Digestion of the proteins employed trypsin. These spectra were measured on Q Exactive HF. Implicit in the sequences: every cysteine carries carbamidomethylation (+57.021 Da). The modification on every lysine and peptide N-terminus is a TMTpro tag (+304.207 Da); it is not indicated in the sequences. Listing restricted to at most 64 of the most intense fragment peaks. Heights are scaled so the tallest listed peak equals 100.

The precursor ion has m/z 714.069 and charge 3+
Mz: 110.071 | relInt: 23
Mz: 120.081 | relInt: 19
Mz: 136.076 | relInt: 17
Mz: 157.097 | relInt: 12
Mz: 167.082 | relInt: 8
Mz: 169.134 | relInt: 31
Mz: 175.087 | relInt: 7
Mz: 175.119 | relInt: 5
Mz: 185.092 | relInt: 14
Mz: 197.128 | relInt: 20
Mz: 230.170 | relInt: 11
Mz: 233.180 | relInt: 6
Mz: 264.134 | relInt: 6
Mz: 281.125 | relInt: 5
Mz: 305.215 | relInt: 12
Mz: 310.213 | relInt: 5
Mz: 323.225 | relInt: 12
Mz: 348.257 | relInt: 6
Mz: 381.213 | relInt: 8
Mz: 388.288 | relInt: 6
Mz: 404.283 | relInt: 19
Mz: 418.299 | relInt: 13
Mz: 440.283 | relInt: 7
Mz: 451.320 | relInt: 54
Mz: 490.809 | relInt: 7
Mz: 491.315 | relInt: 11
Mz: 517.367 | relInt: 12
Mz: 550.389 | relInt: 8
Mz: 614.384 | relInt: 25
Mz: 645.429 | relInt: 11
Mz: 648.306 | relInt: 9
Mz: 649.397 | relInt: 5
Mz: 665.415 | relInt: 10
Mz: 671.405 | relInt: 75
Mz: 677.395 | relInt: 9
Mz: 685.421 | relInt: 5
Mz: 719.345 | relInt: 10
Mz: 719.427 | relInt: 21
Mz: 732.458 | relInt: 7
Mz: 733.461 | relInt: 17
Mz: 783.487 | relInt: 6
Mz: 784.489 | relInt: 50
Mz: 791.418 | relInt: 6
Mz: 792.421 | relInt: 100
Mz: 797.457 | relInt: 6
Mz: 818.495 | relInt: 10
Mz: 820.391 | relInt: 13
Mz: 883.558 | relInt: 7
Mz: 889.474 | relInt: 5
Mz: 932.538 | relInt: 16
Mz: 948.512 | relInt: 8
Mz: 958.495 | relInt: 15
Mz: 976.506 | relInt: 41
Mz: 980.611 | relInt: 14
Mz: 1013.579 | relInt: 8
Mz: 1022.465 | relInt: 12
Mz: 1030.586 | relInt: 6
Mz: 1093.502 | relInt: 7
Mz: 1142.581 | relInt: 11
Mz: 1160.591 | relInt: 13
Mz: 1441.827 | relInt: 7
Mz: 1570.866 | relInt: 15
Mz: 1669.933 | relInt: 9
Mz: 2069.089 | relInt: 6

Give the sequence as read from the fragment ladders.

At charge 3+, a precursor m/z of 714.069 gives a neutral mass of 2139.185 Da.

y series | from C-terminus | start H2O + H+ (19.018):
y1 451.320: +432.302 = K(+304.21)
y2 614.384: +163.064 = Y
y3 671.405: +57.021 = G
y4 784.489: +113.084 = L/I
y5 883.558: +99.069 = V
y6 980.611: +97.053 = P
What remains between the final y ion and the whole peptide (MH+)? 1159.58 = residues left unassigned

b ions read from the N-terminal end; the starting point is a proton (1.007):
b1 404.283: +403.276 = V with the terminal +304.21
b2 491.315: +87.032 = S
b3 677.395: +186.080 = W
b4 792.421: +115.026 = D
b5 889.474: +97.053 = P
b6 976.506: +87.032 = S
b8 1160.591: +184.085 = possibly P + S

Combined: VSWDPS{184.085}PVLGYK. These steps give only the mass of each gap. Leu and Ile weigh the same, so both are written L.

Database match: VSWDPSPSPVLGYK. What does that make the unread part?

Gap 184.085 -> PS (184.085)
The peptide's calculated mass is 2139.186 Da.

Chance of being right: 99%
Peak assignments: 792.42 -> b4 | 671.41 -> y3 | 451.32 -> y1 | 784.49 -> y4 | 976.51 -> b6 | 169.13 -> int PV-CO | 614.38 -> y2 | 197.13 -> int PV | 404.28 -> b1 | 136.08 -> imm(Y) | 958.50 -> b6-H2O | 980.61 -> y6 | 185.09 -> int PS | 1160.59 -> b8 | 305.22 -> intact tag | 157.10 -> int PS-CO | 491.32 -> b2 | 1142.58 -> b8-H2O | 677.40 -> b3 | 381.21 -> int PSPV | 948.51 -> a6 | 167.08 -> int PS-H2O | 883.56 -> y5 | 490.81 -> y6(2+) | 649.40 -> a3 | 889.47 -> b5 | 310.21 -> int PVL